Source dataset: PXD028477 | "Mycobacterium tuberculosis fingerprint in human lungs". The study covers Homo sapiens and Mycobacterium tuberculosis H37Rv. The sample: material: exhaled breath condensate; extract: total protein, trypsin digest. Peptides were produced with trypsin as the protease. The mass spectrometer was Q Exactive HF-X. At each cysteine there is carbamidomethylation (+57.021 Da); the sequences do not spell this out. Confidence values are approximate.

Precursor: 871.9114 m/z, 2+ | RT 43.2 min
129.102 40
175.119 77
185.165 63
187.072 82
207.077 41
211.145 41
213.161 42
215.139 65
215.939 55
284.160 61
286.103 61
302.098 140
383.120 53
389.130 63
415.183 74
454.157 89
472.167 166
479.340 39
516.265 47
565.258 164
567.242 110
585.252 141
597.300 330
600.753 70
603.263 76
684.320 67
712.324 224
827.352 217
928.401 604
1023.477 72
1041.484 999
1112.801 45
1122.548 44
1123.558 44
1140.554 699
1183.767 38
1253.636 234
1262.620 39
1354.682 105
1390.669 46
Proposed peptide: ADDSTLVLTDDYASTR (prob. 99%)
Modified residues: none | Bonds covered: 11 of 15 | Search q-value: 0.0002 | Source protein: FHA domain-containing protein FhaB (fhaB, P9WJB5) | Stretches of unproven order: A1-D2, Y12-T15
Annotation: {"175.119": "y1", "185.165": "internal LV-CO", "187.072": "b2", "213.161": "internal LV", "215.139": "internal TL", "302.098": "b3", "389.130": "b4", "472.167": "b5-H2O", "585.252": "b6-H2O", "597.300": "y5", "603.263": "b6", "684.320": "b7-H2O", "712.324": "y6", "827.352": "y7", "928.401": "y8", "1023.477": "y9-H2O", "1041.484": "y9", "1122.548": "y10-H2O", "1123.558": "y10-H2O isotope", "1140.554": "y10", "1253.636": "y11", "1354.682": "y12"}